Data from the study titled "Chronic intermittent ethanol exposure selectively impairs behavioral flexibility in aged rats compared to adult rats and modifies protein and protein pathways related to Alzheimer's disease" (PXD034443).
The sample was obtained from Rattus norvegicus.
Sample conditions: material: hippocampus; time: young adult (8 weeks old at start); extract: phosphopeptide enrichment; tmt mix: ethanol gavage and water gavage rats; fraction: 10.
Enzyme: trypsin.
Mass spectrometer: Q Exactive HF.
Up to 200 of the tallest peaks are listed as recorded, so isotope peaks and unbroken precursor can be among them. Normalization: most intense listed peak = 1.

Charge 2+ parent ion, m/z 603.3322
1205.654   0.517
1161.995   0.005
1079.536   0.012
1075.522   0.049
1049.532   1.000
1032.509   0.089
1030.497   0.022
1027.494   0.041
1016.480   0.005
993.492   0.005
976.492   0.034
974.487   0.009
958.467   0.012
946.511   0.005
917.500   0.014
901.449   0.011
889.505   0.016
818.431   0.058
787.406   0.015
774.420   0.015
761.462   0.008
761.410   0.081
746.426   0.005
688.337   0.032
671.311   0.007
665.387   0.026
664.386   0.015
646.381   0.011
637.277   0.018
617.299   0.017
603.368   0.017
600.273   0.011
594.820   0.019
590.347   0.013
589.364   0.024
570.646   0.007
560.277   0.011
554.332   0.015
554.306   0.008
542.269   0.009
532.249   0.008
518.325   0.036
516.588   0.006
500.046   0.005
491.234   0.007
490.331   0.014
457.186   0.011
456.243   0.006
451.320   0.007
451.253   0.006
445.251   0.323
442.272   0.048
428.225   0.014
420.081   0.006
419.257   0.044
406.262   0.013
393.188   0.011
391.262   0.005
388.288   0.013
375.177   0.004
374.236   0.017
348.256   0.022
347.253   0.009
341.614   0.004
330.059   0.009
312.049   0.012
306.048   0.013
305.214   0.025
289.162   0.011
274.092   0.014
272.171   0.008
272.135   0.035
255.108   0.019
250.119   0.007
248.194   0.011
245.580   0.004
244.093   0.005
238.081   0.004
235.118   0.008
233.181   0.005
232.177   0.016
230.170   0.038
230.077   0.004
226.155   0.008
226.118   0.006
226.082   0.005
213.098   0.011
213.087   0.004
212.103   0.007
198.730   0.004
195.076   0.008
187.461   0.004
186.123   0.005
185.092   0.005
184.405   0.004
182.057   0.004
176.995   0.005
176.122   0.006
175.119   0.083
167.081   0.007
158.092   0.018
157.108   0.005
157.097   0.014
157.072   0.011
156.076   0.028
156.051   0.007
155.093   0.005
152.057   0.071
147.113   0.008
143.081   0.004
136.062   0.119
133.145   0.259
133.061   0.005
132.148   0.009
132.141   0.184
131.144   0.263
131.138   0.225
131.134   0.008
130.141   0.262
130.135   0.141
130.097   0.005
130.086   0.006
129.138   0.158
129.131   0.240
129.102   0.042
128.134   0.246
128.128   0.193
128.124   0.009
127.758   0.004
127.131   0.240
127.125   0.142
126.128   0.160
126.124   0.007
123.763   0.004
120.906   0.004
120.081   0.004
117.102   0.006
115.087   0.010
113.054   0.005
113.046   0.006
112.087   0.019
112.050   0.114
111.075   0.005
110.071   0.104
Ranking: {"[TMTpro]-NVAGDGVNR": "very strong"}
Elemental formula: C43[13C]7H85N15[15N]2O17 | Mass error: +1.1 ppm | Share of listed intensity explained: 63% | Bond coverage: 8 of 8 | Source protein: Rabphilin-3A (Rph3a, P47709) | Position in protein: 85-93 | Organism: Rattus norvegicus | Precursor neutral mass: 1204.650 Da | Order not fixed by the main ion series: none
Peak identities: 112.087 imm(R-NH3) | 126.124 reporter | 126.128 reporter | 127.125 reporter | 127.131 reporter | 128.124 reporter | 128.128 reporter | 128.134 reporter | 129.131 reporter | 129.138 reporter | 130.135 reporter | 130.141 reporter | 131.134 reporter | 131.138 reporter | 131.144 reporter | 132.141 reporter | 132.148 reporter | 133.145 reporter | 157.108 y1-H2O | 158.092 y1-NH3 | 175.119 y1 | 176.122 y1 M+1 | 230.077 internal GDG | 244.093 internal AGD | 272.135 y2-NH3 | 289.162 y2 | 305.214 tag ion | 391.262 a1 | 419.257 b1 | 428.225 y4-NH3 | 445.251 y4 | 490.331 a2 | 518.325 b2 | 542.269 y5-H2O | 560.277 y5 | 589.364 b3 | 594.820 p-NH3(2+) | 600.273 y6-NH3 | 617.299 y6 | 646.381 b4 | 671.311 y7-NH3 | 688.337 y7 | 761.410 b5 | 787.406 y8 | 818.431 b6 | 889.505 a7 | 917.500 b7 | 1205.654 p